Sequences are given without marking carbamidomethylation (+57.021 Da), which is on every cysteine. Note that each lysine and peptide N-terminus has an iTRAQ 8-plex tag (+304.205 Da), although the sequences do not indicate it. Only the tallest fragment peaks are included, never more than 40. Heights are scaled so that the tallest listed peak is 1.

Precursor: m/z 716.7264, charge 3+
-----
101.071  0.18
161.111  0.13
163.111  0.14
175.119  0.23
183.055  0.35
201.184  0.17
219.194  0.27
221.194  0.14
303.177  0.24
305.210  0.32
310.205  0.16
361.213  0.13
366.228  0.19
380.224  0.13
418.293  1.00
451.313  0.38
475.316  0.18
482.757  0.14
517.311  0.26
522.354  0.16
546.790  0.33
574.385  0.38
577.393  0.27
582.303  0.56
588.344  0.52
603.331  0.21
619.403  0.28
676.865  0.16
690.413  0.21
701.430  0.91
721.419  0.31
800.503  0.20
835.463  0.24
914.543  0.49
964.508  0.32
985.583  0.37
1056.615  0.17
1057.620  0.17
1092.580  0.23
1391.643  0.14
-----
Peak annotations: 175.119: y1, 303.177: y2, 517.311: y4, 588.344: y5, 701.430: y6, 800.503: y7, 914.543: y8, 985.583: y9, 1056.615: y10, 418.293: b1, 475.316: b2, 574.385: b3, 721.419: b4, 835.463: b6, 964.508: b7, 1092.580: b8, 676.865: y13-H2O++, 101.071: imm. Q, 305.210: intact tag, 1057.620: y10 iso1
Proposed sequence: IGVM(+15.99)GGEQAANVLATIQR
Probability: 99%
Other contenders: none in contention
Elemental formula: C84[13C]7H158N27[15N]O29S
Error: -4.7 ppm
Explained intensity: 60%
Taxon: Phaeodactylum tricornutum

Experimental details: The sample was sourced from Phaeodactylum tricornutum. Experimental condition: material: cells. Digestion of the proteins employed trypsin. Mass spectrometer used: LTQ Orbitrap Velos.